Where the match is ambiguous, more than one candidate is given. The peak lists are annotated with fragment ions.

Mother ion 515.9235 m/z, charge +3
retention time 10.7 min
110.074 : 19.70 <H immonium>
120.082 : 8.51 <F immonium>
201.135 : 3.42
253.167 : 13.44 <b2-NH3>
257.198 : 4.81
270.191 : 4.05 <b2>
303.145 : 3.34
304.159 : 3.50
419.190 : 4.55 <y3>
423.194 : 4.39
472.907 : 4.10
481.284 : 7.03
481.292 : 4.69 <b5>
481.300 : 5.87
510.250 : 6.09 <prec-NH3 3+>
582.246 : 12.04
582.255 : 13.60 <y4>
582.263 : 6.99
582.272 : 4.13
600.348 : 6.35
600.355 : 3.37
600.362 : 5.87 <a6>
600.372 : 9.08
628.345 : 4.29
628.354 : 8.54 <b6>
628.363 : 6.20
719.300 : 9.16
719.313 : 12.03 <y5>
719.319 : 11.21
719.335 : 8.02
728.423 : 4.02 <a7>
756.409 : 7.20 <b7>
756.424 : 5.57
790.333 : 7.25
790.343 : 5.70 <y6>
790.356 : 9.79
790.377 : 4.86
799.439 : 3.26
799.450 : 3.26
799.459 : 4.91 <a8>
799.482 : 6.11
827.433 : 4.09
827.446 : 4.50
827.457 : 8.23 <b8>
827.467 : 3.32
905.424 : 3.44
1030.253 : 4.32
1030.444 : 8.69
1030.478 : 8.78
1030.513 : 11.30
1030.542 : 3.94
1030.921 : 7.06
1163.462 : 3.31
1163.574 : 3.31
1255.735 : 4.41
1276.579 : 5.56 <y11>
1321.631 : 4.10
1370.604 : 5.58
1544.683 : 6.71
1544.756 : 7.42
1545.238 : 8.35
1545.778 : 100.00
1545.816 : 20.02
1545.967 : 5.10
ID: LRPGGFQAHYRDE
Confidence in the match: firm, 99%
Modifications: none
Formula: C68H100N22O20
Calculated monoisotopic mass: 1544.7484 Da
From protein: Sequestosome-1 (SQSTM1, Q13501)
Location: 58-70
Observed mass: 1544.749 Da
Stretches of unproven order: L1-R2, P3-G5, R11-E13

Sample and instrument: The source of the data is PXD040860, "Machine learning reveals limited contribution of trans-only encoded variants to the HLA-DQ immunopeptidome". Organism(s): Homo sapiens. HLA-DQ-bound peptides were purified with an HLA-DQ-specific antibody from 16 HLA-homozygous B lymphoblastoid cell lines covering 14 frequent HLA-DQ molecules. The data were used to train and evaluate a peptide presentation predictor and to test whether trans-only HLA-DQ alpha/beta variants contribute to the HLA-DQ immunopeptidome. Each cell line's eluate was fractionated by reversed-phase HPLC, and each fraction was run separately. Recorded for this sample: run type: fraction series; strain: IHW09100; material: HLA-homozygous B lymphoblastoid cells; medium: RPMI with 15% fetal bovine serum and sodium pyruvate; extract: HLA-DQ-bound peptides (SPVL3 antibody affinity eluate); fraction: RP-HPLC fraction 17. Take into account that no protease digestion was applied to these peptides. The instrument used was TripleTOF 5600.